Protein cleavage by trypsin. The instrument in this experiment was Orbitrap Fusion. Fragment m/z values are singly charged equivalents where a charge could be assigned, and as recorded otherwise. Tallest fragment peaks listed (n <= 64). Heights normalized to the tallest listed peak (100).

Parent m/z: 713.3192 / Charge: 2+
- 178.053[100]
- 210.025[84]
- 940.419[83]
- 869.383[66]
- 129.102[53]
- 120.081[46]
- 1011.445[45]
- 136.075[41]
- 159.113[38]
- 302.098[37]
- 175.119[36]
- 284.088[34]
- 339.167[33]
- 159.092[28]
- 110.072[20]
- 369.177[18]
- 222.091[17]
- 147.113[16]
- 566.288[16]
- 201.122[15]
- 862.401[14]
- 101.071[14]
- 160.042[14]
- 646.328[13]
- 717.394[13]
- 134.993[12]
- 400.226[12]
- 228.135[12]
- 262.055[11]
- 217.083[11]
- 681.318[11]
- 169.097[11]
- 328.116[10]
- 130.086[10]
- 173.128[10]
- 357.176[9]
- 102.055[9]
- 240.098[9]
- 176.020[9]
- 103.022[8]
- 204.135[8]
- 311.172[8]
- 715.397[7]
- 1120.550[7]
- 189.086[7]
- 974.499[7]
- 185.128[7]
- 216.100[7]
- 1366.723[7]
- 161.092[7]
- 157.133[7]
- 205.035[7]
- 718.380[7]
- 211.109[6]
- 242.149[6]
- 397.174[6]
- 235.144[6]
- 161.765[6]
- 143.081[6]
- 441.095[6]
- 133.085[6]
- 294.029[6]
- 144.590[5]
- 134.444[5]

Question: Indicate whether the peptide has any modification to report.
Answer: No modifications to list.

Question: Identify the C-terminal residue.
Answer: The residue is arginine (R).

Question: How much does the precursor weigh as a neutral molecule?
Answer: Mass (neutral) 1424.624 Da, computed as (m/z − 1.00728) × 2.

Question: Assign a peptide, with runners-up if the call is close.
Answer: EGDLAAGMDEYVR [firm]

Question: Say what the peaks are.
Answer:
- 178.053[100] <?>
- 210.025[84] <?>
- 940.419[83] <y8>
- 869.383[66] <y7>
- 129.102[53] <?>
- 120.081[46] <?>
- 1011.445[45] <y9>
- 136.075[41] <immonium Y>
- 159.113[38] <?>
- 302.098[37] <b3>
- 175.119[36] <y1>
- 284.088[34] <b3-H2O>
- 339.167[33] <?>
- 159.092[28] <?>
- 110.072[20] <?>
- 369.177[18] <?>
- 222.091[17] <?>
- 147.113[16] <?>
- 566.288[16] <y4>
- 201.122[15] <?>
- 862.401[14] <?>
- 101.071[14] <?>
- 160.042[14] <?>
- 646.328[13] <?>
- 717.394[13] <?>
- 134.993[12] <?>
- 400.226[12] <?>
- 228.135[12] <?>
- 262.055[11] <?>
- 217.083[11] <?>
- 681.318[11] <y5>
- 169.097[11] <?>
- 328.116[10] <?>
- 130.086[10] <?>
- 173.128[10] <?>
- 357.176[9] <int. GDLA>
- 102.055[9] <a1>
- 240.098[9] <?>
- 176.020[9] <?>
- 103.022[8] <?>
- 204.135[8] <?>
- 311.172[8] <?>
- 715.397[7] <?>
- 1120.550[7] <?>
- 189.086[7] <?>
- 974.499[7] <?>
- 185.128[7] <?>
- 216.100[7] <?>
- 1366.723[7] <?>
- 161.092[7] <?>
- 157.133[7] <?>
- 205.035[7] <?>
- 718.380[7] <?>
- 211.109[6] <?>
- 242.149[6] <?>
- 397.174[6] <b4-H2O>
- 235.144[6] <?>
- 161.765[6] <?>
- 143.081[6] <?>
- 441.095[6] <?>
- 133.085[6] <?>
- 294.029[6] <?>
- 144.590[5] <?>
- 134.444[5] <?>

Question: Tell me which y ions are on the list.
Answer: y1, y4, y5, y7, y8 and y9.

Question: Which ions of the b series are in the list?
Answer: b3.

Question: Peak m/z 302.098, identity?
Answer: At m/z 302.098 the ion is b3, which denotes the first 3 residues (EGD), charge 1+.